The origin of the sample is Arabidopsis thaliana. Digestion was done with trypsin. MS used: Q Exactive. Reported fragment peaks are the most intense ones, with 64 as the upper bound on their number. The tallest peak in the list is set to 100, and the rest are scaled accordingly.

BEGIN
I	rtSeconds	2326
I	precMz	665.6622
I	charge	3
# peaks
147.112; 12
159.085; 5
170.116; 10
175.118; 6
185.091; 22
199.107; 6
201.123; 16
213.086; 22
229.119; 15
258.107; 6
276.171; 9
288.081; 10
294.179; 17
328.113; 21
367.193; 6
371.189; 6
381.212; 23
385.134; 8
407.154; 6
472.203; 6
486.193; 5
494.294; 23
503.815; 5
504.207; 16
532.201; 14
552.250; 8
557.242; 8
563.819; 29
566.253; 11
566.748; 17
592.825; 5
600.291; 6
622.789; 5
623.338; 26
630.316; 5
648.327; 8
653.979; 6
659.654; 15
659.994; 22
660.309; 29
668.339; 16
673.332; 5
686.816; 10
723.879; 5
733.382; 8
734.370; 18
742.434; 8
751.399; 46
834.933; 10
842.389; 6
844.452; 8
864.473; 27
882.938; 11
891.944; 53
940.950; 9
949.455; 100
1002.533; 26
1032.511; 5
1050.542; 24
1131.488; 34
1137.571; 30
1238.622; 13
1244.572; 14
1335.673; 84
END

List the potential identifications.
1) PDDGFKPTSGEIQELSFK 99%

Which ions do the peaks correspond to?
147.112 (y1+); 185.091 (a2+); 199.107 (int PT); 201.123 (int LS); 213.086 (b2+); 258.107 (int QE); 276.171 (y2-H2O+); 288.081 (int DDG); 294.179 (y2+); 328.113 (b3+); 367.193 (y6-H2O++); 371.189 (int EIQ); 381.212 (y3+); 385.134 (b4+); 472.203 (int PTSGE); 494.294 (y4+); 504.207 (a5+); 532.201 (b5+); 557.242 (b11-H2O++); 566.253 (b11++); 622.789 (b12++); 623.338 (y5+); 659.654 (prec-H2O+++); 659.994 (prec-H2O+++ 13C); 668.339 (y12++); 686.816 (b13++); 723.879 (y13-NH3++); 733.382 (y6-H2O+); 734.370 (y6-NH3+); 751.399 (y6+); 842.389 (b16-H2O++); 864.473 (y7+); 882.938 (y16-H2O++); 891.944 (y16++); 940.950 (y17-NH3++); 949.455 (y17++); 1050.542 (y9+); 1131.488 (b11+); 1137.571 (y10+); 1238.622 (y11+); 1244.572 (b12+); 1335.673 (y12+)

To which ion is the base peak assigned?
Peak m/z 949.455 -> y17++: the last 17 residues (DDGFKPTSGEIQELSFK), charge 2+.